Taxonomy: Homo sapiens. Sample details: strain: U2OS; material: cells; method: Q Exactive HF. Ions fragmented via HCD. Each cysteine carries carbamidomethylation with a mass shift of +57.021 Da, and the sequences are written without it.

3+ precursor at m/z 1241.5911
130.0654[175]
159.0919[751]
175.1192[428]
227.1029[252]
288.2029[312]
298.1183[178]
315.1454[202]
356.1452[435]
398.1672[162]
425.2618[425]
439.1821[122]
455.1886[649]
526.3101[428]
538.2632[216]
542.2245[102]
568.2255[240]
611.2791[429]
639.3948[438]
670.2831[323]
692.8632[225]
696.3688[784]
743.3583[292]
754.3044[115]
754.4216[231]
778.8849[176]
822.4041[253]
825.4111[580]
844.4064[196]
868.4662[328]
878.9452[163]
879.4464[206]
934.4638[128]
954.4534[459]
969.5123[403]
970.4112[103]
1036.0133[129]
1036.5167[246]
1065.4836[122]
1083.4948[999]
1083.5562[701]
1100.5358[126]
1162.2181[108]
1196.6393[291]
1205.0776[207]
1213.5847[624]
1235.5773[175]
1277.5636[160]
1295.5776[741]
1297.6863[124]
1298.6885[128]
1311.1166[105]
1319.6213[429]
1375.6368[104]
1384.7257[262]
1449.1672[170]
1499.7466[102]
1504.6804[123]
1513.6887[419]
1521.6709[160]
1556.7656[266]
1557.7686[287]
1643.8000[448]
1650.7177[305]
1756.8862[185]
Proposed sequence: ADIRIKEEEPDPEEWQLSGDSTLNTNDLTHLR with an M+1 precursor (confidence 0.75); ADIR(+0.98)IKEEEPDPEEWQLSGDSTLNTNDLTHLR (confidence 0.15)
Species: Homo sapiens; Measured neutral mass: 3721.751 Da (M+1 peak)
Identified fragments, assuming the first: y1 at 175.1192; y2 at 288.2029; y3 at 425.2618; y4 at 526.3101; y5 at 639.3948; y6 at 754.4216; y7 at 868.4662; y8 at 969.5123; y9 at 1083.5562; y10 at 1196.6393; y11 at 1297.6863; y12 at 1384.7257; y12 2+ at 692.8632; y13 at 1499.7466; y14 at 1556.7656; y14 2+ at 778.8849; y15 at 1643.8000; y15 2+ at 822.4041; y16 at 1756.8862; y16 2+ at 878.9452; y18 2+ at 1036.0133; y19 2+ at 1100.5358; y21 2+ at 1213.5847; y23 2+ at 1319.6213; y17-NH3 2+ at 934.4638; y21-NH3 2+ at 1205.0776; y24-NH3 2+ at 1375.6368; y26-NH3 2+ at 1504.6804; b23-H2O 2+ at 1311.1166; int(EP) at 227.1029; int(WQ) at 315.1454; int(EEP) at 356.1452; int(EPDP) at 439.1821; int(PEEW) at 542.2245; int(PDPEE) at 568.2255; int(PEEWQ) at 670.2831; int(PDPEEW) at 754.3044; imm. W at 159.0919; y16 2+ isotope at 879.4464; y18 2+ isotope at 1036.5167; y11 isotope at 1298.6885; y14 isotope at 1557.7686